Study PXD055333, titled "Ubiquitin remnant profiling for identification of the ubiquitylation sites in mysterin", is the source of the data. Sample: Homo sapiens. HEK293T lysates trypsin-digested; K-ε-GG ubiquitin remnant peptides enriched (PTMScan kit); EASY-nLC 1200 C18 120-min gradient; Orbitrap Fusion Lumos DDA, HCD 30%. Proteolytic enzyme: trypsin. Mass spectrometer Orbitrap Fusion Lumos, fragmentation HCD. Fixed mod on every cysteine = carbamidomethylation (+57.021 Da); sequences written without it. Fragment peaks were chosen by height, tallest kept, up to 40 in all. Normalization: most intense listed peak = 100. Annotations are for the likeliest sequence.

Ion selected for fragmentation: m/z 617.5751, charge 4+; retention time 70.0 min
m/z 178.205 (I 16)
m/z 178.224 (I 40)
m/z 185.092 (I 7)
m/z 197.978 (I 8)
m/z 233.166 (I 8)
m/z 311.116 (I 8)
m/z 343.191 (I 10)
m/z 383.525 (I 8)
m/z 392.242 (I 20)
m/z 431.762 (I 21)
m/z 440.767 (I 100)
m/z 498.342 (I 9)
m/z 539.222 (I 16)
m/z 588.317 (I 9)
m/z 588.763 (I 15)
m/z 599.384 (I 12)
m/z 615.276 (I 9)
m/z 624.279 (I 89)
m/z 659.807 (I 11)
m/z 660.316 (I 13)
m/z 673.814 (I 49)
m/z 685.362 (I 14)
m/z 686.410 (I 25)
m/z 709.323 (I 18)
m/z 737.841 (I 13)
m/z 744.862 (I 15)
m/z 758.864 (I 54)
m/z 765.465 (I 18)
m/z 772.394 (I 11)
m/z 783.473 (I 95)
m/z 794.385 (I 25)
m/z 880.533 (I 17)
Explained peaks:
498.34	y4+
599.38	y5+
686.41	y6+
783.47	y7+
392.24	y7++
880.53	y8+
440.77	y8++
794.39	b13++
765.47	y7-H2O+
431.76	y8-H2O++
185.09	internal PS
Match: M[Oxidation]HK[GG]EEHEVAVLGPPPSTILPR
Match confidence: 90%
Chemical formula: C108H175N31O33S
Theoretical neutral mass: 2466.2689 Da
Precursor mass error: +1.0 ppm
Taxon: Homo sapiens
Precursor neutral mass: 2466.271 Da